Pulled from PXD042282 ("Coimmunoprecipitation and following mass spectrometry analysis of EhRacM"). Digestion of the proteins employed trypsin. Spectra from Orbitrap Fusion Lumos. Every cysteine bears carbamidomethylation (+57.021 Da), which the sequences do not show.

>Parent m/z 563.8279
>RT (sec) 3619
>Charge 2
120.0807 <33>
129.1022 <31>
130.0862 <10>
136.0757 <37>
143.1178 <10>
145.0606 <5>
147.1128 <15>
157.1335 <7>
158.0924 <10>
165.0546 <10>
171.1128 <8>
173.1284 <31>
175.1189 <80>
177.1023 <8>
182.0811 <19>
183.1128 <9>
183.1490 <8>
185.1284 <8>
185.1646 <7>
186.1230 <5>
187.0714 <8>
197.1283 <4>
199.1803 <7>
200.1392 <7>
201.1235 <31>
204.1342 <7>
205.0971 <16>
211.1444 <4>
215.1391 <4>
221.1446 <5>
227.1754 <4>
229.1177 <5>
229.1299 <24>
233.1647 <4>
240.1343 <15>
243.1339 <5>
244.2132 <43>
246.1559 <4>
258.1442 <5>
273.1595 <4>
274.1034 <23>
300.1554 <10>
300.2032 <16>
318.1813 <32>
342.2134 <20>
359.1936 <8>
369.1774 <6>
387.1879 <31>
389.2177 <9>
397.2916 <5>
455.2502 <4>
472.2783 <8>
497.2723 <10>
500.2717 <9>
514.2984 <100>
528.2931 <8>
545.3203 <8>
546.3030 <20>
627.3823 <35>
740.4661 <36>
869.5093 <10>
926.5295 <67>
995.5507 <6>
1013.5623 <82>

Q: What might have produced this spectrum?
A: ISGELIPIER (confidence 99%)

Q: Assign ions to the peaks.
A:
145.0606 → internal-SG
158.0924 → y1-NH3
173.1284 → a2
175.1189 → y1
183.1128 → b2-H2O
183.1490 → internal-IP-CO
187.0714 → internal-GE
199.1803 → internal-LI-CO
201.1235 → b2
211.1444 → internal-IP
215.1391 → internal-EL-CO
227.1754 → internal-LI
240.1343 → b3-H2O
243.1339 → internal-EL
258.1442 → b3
274.1034 → internal-SGE
300.1554 → internal-GEL
359.1936 → a4
369.1774 → b4-H2O
387.1879 → b4
472.2783 → a5
497.2723 → y4-NH3
500.2717 → b5
514.2984 → y4
627.3823 → y5
740.4661 → y6
869.5093 → y7
926.5295 → y8
995.5507 → y9-H2O
1013.5623 → y9

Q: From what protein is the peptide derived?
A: 1-phosphatidylinositol 4-kinase (EHI_148700, C4LT40), residues 1319 to 1328.

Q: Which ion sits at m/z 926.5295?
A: The peak at m/z 926.5295 belongs to y8, i.e. the last 8 residues (GELIPIER), charge 1+.